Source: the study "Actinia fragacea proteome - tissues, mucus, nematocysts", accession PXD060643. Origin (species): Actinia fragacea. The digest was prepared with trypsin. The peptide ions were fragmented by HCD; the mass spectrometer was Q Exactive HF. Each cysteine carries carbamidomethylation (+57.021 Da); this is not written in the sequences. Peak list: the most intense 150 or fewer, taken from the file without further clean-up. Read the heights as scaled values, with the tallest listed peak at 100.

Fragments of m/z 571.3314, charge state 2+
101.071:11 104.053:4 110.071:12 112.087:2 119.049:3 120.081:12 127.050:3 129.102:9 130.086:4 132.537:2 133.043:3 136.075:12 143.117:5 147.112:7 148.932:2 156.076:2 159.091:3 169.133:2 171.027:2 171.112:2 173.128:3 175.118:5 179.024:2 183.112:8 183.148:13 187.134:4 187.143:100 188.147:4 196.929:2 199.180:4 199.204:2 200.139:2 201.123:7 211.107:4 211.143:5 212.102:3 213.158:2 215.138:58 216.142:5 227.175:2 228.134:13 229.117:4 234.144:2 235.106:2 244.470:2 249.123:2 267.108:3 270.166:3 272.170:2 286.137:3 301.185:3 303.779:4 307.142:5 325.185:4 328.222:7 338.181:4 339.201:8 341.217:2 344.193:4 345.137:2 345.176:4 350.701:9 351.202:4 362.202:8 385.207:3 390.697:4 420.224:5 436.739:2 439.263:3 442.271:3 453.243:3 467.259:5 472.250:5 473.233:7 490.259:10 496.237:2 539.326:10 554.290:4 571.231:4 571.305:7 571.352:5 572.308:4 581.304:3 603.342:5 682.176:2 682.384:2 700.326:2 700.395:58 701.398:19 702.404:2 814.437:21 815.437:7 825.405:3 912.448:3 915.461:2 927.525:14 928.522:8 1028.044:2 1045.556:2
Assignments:
101.071,imm(Q)
129.102,y1-H2O
130.086,y1-NH3
147.112,y1
183.148,internal PL-CO
187.143,a2
188.147,a2+i
199.180,internal LL-CO
200.139,internal LN-CO
211.143,internal PL
212.102,internal NP
215.138,b2
216.142,b2+i
227.175,internal LL
228.134,internal LN
234.144,y2
325.185,internal LNP
328.222,b3
339.201,internal PLQ
341.217,internal LLN
344.193,y3-H2O
345.176,y3-NH3
350.701,y6²⁺
351.202,y6²⁺+i
362.202,y3
442.271,b4
453.243,internal NPLQ
467.259,internal PLQQ
472.250,y4-H2O
473.233,y4-NH3
490.259,y4
554.290,internal PLQQS
603.342,y5
682.384,y6-H2O
700.395,y6
701.398,y6+i
702.404,y6+2i
814.437,y7
815.437,y7+i
927.525,y8
928.522,y8+i
Likeliest peptide: TLLNPLQQSK
Confidence: confident
Formula: C50H88N14O16 | Explained intensity: 69% | Bonds covered: 8 of 9 | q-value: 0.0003 | Stretches of unproven order: T1-L2